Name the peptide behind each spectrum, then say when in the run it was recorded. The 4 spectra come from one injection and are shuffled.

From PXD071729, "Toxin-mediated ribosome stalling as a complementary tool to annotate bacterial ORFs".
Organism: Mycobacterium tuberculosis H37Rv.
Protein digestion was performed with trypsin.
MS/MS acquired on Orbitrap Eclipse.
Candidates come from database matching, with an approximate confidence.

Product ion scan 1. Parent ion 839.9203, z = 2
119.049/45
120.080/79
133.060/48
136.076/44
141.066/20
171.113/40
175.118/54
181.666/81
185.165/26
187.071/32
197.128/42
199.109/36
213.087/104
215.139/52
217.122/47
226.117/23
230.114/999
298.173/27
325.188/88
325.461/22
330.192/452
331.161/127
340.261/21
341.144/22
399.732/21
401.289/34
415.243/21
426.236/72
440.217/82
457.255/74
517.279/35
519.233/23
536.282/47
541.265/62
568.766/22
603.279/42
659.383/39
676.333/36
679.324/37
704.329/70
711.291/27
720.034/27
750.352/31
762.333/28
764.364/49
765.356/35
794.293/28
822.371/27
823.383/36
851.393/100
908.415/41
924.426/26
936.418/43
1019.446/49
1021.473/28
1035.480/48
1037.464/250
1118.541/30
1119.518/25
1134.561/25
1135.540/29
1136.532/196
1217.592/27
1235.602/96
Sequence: TPVQDYFGEVVLTPN
Posterior probability: 0.99
Assigned peaks:
ion	m/z
y1	133.060
y2	230.114
y3	331.161
b2	199.109
b3	298.173
b4	426.236
b5	541.265
b6	704.329
b7	851.393
b8	908.415
b9	1037.464
b10	1136.532
b11	1235.602
y2-NH3	213.087
b9-H2O	1019.446
b10-NH3	1119.518
b11-H2O	1217.592
a2	171.113
a6	676.333
GE internal	187.071
PV internal	197.128
LT internal	215.139
PVQ internal	325.188
PVQD internal	440.217
PVQDY internal	603.279
PVQDYF internal	750.352
imm. F	120.080
imm. Y	136.076
Elution time: 114.3 minutes

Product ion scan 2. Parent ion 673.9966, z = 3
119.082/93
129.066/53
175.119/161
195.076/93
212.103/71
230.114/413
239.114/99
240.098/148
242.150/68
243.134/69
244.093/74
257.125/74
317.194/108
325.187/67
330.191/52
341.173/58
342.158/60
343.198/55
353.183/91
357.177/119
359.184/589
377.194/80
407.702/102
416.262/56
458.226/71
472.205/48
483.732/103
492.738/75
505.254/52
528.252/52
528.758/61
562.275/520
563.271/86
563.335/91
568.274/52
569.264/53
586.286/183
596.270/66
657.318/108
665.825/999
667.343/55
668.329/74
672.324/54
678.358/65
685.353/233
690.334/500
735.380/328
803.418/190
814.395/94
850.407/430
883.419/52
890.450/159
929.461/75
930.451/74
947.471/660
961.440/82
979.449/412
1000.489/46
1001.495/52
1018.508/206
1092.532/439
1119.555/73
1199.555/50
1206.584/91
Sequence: TQIDQVESTAGSLQGQW[+15.9949]R
Posterior probability: 0.90
Assigned peaks:
ion	m/z
y1	175.119
y2	377.194
y3	505.254
y4	562.275
y5	690.334
y6	803.418
y7	890.450
y8	947.471
y9	1018.508
y10	1119.555
y11	1206.584
b2	230.114
b3	343.198
b4	458.226
b5	586.286
b6	685.353
b7	814.395
y2-H2O	359.184
y8-H2O	929.461
y8-NH3	930.451
y9-H2O	1000.489
b2-H2O	212.103
b3-H2O	325.187
b5-H2O	568.274
b5-NH3	569.264
b6-H2O	667.343
b8-H2O	883.419
b12-H2O	1199.555
AG internal	129.066
QI internal	242.150
DQ internal	244.093
QID internal	357.177
DQVE internal	472.205
y9-H2O M+1	1001.495
Elution time: 106.7 minutes

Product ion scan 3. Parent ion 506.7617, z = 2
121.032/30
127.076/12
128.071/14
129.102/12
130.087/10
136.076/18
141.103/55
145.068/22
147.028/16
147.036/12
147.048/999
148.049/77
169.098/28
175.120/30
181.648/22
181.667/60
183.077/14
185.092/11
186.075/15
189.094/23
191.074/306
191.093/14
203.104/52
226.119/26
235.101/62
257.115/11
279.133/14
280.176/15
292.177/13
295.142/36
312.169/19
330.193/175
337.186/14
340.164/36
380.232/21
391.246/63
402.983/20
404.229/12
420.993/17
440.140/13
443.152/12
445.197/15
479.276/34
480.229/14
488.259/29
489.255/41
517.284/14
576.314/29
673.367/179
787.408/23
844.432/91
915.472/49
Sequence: PAGNPATGTAR
Posterior probability: 0.99
Assigned peaks:
ion	m/z
y1	175.120
y4	404.229
y6	576.314
y7	673.367
y7++	337.186
y8	787.408
y9	844.432
y10	915.472
b2	169.098
b3	226.119
b4	340.164
a2	141.103
a4	312.169
Elution time: 70.8 minutes

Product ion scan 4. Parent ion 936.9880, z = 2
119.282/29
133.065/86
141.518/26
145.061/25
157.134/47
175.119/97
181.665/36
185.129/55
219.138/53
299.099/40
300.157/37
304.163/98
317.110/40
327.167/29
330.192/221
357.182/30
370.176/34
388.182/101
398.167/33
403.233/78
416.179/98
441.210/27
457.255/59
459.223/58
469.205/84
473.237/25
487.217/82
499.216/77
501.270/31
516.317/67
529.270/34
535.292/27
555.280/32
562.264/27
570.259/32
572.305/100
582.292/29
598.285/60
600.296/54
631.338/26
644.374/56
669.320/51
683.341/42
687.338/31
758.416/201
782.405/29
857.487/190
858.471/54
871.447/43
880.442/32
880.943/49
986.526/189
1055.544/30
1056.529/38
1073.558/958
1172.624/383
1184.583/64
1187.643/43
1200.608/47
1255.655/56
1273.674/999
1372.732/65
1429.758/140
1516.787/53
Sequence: IAN[+0.9840]GSGVTVSEVNQLVER
Posterior probability: 0.99
Assigned peaks:
ion	m/z
y1	175.119
y2	304.163
y3	403.233
y4	516.317
y5	644.374
y6	758.416
y7	857.487
y8	986.526
y9	1073.558
y10	1172.624
y11	1273.674
y12	1372.732
y13	1429.758
y14	1516.787
y17++	880.442
b2	185.129
b3	300.157
b4	357.182
b7	600.296
y9-H2O	1055.544
y9-NH3	1056.529
y11-H2O	1255.655
y17-H2O++	871.447
b7-H2O	582.292
b8-H2O	683.341
b9-H2O	782.405
a2	157.134
a7	572.305
GS internal	145.061
N[+0.9840]GSG internal	317.110
y17++ M+1	880.943
Elution time: 118.4 minutes